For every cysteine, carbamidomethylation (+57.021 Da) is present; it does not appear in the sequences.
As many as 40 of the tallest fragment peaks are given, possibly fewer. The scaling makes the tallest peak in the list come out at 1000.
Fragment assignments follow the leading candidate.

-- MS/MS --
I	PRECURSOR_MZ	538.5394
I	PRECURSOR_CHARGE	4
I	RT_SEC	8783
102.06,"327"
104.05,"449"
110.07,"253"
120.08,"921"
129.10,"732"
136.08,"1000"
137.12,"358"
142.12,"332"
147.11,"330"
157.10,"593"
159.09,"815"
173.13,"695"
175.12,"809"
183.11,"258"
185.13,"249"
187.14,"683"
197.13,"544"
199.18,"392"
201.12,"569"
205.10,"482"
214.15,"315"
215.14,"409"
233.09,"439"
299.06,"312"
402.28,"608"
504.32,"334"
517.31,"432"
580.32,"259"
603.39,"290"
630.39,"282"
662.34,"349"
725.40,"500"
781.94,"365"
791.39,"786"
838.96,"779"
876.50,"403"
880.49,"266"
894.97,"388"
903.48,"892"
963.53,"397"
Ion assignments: 136.08 imm. Y, 903.48 y15(2+), 175.12 y1, 838.96 y14(2+), 187.14 a2, 402.28 y3, 197.13 b2-H2O, 725.40 y12(2+), 205.10 internal TM-CO, 104.05 imm. M, 233.09 internal TM, 517.31 y4, 215.14 b2, 894.97 y15-NH3(2+), 781.94 y13(2+), 630.39 y5, 880.49 y7, 185.13 internal LA
Best match: LTMQ[Deamidated]NLNDRLASYLDKVR, probability 0.40; else ITMQ[Deamidated]NLNDRLASYLDKVR, probability 0.40; else LTMQNLNDRLASYLDKVR via the M+1 peak, probability 0.10; else LTMQN[Deamidated]LNDRLASYLDKVR, probability 0.05
Observed mass: 2150.128 Da

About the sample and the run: Material from Homo sapiens was analysed. Sample details: material: breast tumour tissue (FFPE) spiked with super-SILAC mix. Digestion protease: trypsin. How were the ions fragmented? By HCD.